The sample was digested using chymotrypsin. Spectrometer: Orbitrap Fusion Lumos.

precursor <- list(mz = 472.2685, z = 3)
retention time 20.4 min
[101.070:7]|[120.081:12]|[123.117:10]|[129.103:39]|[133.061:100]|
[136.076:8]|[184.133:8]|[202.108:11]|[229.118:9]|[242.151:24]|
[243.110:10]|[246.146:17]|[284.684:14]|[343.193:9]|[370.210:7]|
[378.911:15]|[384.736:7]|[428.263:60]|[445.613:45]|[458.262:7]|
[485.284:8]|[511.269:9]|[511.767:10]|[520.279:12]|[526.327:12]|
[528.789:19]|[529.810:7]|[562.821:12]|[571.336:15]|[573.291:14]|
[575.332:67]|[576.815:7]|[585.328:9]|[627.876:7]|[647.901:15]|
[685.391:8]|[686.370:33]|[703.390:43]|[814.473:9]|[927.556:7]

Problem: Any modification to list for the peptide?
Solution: None.

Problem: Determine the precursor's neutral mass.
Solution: Result 1413.784 Da; calc: (m/z − 1.00728) × 3.

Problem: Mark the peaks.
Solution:
| m/z | ion |
|---|---|
| 133.061 | y1 |
| 246.146 | y2 |
| 458.262 | b4 |
| 573.291 | b5 |
| 686.370 | b6 |
| 814.473 | b7 |
| 528.789 | b9 2+ |
| 585.328 | b10 2+ |
| 229.118 | y2-NH3 |
| 520.279 | b9-NH3 2+ |
| 576.815 | b10-NH3 2+ |
| 101.070 | imm(Q) |

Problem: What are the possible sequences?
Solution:
- KTIDDLKNQILN | 99%